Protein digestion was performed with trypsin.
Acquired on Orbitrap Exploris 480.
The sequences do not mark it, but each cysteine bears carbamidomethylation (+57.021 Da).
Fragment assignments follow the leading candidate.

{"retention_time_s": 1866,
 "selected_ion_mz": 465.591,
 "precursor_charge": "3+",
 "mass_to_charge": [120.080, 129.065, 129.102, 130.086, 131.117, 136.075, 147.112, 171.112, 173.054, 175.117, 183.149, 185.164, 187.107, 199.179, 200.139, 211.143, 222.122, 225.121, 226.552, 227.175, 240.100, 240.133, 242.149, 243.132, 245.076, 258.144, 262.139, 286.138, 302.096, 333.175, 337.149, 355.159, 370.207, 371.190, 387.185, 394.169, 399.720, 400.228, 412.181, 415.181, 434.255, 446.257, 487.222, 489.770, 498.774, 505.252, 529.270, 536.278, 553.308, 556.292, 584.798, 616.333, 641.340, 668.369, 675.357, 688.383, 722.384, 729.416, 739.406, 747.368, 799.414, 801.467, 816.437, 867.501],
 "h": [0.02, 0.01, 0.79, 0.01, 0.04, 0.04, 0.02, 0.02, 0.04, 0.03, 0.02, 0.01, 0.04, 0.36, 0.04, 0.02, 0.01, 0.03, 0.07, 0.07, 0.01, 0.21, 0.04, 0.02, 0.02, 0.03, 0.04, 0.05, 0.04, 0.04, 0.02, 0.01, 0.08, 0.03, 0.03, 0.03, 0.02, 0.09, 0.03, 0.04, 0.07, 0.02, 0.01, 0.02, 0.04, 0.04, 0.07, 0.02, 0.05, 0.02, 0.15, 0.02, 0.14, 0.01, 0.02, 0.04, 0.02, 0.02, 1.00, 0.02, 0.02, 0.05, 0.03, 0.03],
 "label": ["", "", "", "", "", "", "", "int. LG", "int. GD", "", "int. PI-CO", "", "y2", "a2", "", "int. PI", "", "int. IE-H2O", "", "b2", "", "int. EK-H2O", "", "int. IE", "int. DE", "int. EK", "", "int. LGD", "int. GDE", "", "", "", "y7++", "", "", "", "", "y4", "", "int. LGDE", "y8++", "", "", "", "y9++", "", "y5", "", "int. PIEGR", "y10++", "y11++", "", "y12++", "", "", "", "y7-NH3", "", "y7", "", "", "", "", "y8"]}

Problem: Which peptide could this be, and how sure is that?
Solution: ILGDEKPIEGRPA - high, 99%

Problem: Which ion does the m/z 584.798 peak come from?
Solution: The ion observed at m/z 584.798 is y11++. It represents the last 11 residues (GDEKPIEGRPA), charge 2+.